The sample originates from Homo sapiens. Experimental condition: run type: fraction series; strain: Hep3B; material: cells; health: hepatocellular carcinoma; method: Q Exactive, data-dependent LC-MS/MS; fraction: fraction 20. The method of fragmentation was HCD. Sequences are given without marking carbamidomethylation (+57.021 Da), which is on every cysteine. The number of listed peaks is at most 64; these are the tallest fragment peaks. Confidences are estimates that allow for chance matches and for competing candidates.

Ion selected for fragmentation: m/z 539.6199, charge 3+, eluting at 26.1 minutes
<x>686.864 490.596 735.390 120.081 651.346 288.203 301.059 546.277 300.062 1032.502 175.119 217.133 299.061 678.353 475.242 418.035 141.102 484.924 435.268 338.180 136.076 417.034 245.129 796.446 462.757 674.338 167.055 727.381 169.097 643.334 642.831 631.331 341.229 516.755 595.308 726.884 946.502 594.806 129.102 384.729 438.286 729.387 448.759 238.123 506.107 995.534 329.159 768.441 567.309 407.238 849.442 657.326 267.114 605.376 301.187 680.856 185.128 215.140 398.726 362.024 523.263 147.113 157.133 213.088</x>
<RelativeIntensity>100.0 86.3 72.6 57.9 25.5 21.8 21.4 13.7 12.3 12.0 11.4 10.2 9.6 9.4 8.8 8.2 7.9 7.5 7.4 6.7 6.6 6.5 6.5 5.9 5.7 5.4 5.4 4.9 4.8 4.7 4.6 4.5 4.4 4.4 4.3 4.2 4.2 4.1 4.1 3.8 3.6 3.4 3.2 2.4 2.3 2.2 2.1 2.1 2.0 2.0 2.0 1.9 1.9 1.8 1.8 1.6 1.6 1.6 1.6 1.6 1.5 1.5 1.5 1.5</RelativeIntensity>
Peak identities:
* 175.12 = y1
* 338.18 = y2
* 475.24 = y3
* 238.12 = y3++
* 546.28 = y4
* 674.34 = y5
* 1032.50 = y9
* 516.76 = y9++
* 594.81 = y10++
* 651.35 = y11++
* 686.86 = y12++
* 735.39 = y13++
* 490.60 = y13+++
* 245.13 = b2
* 796.45 = b8
* 398.73 = b8++
* 329.16 = y5-NH3++
* 642.83 = y11-NH3++
* 678.35 = y12-NH3++
* 726.88 = y13-NH3++
* 631.33 = b12-H2O++
* 217.13 = a2
* 141.10 = int. PA-CO
* 157.13 = int. AL-CO
* 169.10 = int. PA
* 185.13 = int. AL
* 341.23 = int. ALR
* 120.08 = imm F
* 136.08 = imm Y
* 595.31 = y10++ iso1
* 643.33 = y11-NH3++ iso1
* 727.38 = y13-NH3++ iso1
Peptide: FPALRPGGFQAHYR
P(correct): 0.99
Modifications: none; Monoisotopic mass: 1615.8372 Da; Explained intensity: 76%; Bonds covered: 11 of 13; Organism: Homo sapiens; Measured neutral mass: 1615.838 Da; Order not fixed by the main ion series: P6-G8